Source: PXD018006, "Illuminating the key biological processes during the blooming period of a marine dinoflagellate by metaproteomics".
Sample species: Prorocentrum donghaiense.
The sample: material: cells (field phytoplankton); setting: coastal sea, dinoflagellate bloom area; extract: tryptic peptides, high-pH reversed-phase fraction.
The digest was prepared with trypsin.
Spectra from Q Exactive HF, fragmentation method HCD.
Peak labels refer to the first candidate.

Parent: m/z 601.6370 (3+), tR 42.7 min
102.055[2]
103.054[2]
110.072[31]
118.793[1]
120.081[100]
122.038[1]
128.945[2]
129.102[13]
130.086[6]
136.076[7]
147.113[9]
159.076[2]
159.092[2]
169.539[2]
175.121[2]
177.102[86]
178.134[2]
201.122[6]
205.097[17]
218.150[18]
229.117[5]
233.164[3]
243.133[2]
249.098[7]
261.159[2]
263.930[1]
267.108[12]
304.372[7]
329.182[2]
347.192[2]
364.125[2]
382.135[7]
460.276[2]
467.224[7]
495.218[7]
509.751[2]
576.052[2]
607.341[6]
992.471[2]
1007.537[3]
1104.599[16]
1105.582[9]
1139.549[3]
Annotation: 147.113 y1 +K, 218.150 y2 +A, 347.192 y3 +E, 460.276 y4 +L, 607.341 y5 +F, 1007.537 y9, 1104.599 y10 +P, 205.097 b2 +GF, 129.102 y1-H2O, 130.086 y1-NH3, 201.122 y2-NH3, 329.182 y3-H2O, 177.102 a2, 229.117 internal LD, 233.164 internal FL-CO, 243.133 internal LE, 249.098 internal EH-H2O, 261.159 internal FL, 267.108 internal EH, 364.125 internal DEH-H2O, 382.135 internal DEH, 495.218 internal LDEH, 102.055 imm E, 110.072 imm H, 120.081 imm F
Interpretation: GFLDEHPTEAVFLEAK - 99%
Modifications: none; Formula: C83H123N19O26; Calculated mass: 1801.8887 Da; Precursor error: +0.3 ppm; Matched intensity: 87%